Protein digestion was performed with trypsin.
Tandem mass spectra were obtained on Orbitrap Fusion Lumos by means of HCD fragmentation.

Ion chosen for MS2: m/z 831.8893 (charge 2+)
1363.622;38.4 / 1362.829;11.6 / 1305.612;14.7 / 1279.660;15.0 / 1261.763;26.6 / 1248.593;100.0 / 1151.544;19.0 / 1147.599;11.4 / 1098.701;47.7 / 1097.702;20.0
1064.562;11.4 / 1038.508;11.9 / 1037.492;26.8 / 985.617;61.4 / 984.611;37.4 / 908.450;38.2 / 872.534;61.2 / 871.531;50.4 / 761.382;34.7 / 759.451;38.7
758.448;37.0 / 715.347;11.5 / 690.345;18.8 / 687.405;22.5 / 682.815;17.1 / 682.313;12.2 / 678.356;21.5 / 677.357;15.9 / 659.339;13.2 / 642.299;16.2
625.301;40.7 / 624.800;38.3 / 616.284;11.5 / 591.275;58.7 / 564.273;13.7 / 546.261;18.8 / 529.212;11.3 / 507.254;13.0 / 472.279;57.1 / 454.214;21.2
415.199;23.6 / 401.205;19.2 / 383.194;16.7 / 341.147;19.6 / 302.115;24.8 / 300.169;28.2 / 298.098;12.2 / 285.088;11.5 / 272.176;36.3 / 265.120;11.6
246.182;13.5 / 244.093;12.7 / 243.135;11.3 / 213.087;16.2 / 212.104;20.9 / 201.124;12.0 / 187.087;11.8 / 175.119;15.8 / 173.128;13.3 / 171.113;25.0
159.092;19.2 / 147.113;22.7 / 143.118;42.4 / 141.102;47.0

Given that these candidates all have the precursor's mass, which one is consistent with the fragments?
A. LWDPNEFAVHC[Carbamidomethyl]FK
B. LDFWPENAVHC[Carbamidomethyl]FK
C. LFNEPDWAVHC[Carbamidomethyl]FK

The answer is A, LWDPNEFAVHC[Carbamidomethyl]FK.

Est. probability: 99%
Fragment matches: y1 at 147.113, imm W at 159.092, a2 at 272.176, b2 at 300.169, internal PNE at 341.147, b3 at 415.199, y3 at 454.214, y4 at 591.275, y10-NH3^2 at 616.284, y10^2 at 624.800, y10^2 iso1 at 625.301, y11^2 at 682.313, y11^2 iso1 at 682.815, y5 at 690.345, y6 at 761.382, y7 at 908.450, y8 at 1037.492, y9 at 1151.544, y10 at 1248.593, y11 at 1363.622